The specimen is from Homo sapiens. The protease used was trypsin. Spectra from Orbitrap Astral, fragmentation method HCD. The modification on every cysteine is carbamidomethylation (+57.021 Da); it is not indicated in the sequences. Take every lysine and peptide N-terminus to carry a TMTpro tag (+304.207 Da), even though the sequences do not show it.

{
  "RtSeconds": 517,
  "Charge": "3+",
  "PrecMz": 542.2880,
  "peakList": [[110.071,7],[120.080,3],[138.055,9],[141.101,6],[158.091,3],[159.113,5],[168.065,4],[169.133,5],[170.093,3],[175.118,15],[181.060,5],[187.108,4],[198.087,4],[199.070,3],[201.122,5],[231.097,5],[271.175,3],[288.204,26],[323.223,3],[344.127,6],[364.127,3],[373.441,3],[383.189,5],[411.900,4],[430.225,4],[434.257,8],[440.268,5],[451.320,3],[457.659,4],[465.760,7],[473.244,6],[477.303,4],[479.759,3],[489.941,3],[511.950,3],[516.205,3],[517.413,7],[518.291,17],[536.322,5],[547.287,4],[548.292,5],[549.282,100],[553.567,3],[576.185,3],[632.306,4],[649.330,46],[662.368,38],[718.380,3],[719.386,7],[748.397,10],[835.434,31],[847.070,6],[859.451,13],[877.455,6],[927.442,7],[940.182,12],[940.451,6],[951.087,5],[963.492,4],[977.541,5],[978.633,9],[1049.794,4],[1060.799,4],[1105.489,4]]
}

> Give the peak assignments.
y1-17 (158.09) | internal SV-28 (159.11) | y1 (175.12) | internal SV (187.11) | internal TE (231.10) | y2-17 (271.18) | y2 (288.20) | b1 (434.26) | y8-18^2 (473.24) | y4 (518.29) | b2 (549.28) | y5-17 (632.31) | y5 (649.33) | b3 (662.37) | y6 (748.40) | y7 (835.43) | b5-18 (859.45) | b5 (877.46) | y8 (963.49)

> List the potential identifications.
* EDIQSVMTEIR - 0.99

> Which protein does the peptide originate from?
Coatomer subunit beta (COPB1, P53618), residues 470 to 480.

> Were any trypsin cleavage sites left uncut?
There are none.

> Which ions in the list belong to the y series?
y1, y2, y4, y5, y6, y7 and y8.